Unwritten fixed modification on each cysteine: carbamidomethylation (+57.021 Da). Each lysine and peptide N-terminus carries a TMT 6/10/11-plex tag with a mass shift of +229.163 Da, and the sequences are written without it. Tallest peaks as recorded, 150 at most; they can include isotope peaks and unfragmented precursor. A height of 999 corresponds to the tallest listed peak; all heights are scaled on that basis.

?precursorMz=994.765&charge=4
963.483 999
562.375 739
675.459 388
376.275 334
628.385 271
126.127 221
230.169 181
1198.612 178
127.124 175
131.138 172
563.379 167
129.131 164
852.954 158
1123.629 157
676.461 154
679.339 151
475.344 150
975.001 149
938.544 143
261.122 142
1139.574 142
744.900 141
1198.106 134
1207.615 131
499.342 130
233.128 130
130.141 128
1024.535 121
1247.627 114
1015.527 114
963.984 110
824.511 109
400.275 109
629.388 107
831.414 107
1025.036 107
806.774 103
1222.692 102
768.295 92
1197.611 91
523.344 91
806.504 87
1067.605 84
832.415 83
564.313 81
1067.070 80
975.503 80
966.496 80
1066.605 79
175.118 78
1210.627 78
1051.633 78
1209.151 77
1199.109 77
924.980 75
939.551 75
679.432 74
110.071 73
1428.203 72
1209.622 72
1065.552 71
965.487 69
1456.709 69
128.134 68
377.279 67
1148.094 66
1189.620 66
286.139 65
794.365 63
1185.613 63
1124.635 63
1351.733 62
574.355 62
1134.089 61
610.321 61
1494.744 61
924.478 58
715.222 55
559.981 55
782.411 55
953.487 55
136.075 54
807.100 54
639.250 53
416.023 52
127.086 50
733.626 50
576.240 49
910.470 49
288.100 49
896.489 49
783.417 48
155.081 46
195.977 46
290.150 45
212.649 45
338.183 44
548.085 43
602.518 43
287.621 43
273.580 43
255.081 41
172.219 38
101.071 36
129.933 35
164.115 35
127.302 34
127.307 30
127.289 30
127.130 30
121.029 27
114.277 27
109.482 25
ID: GLVEPVNIVDNGDGTHTVTYTPSQEGPYMISVK [0.99]
PTMs: only the fixed ones
Chemical formula: C170[13C]8H281N41[15N]2O57S
Backbone bonds with an ion: 16 of 32
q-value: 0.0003
From protein: Calponin-homology (CH) domain-containing protein (FLNB, A0ABI7YC43)
Location: 1495-1527
Taxon: Felis catus
Neutral mass: 3975.031 Da
Annotated peaks: y(3) at 562.375; y(4) at 675.459; y(1) at 376.275; b(4) at 628.385; reporter at 126.127; whole tag at 230.169; b(21)-H2O^2 iso2 at 1198.612; reporter at 127.124; reporter at 131.138; y(3) iso1 at 563.379; reporter at 129.131; y(8) at 1123.629; y(4) iso1 at 676.461; y(2) at 475.344; b(7) at 938.544; b(21)-H2O^2 iso1 at 1198.106; b(3) at 499.342; reporter at 130.141; b(18)-NH3^2 at 1015.527; b(6) at 824.511; b(2) at 400.275; b(4) iso1 at 629.388; b(21)-H2O^2 at 1197.611; y(5) at 806.504; y(7) iso1 at 1067.605; y(7) at 1066.605; b(8) at 1051.633; b(21)-H2O^2 iso3 at 1199.109; b(7) iso1 at 939.551; H immonium at 110.071; y(17)^2 at 1065.552; y(15)^2 at 965.487; reporter at 128.134; y(1) iso1 at 377.279; internal-TPS at 286.139; y(8) iso1 at 1124.635; y(18)^2 at 1134.089; Y immonium at 136.075; internal-HTV at 338.183; Q immonium at 101.071; reporter at 127.130

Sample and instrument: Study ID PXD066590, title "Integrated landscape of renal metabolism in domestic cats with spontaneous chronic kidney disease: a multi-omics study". In terms of species, the sample is from Felis catus. Recorded for this sample: material: kidney cortex. Proteolytic enzyme: trypsin. Spectrometer: Orbitrap Fusion Lumos.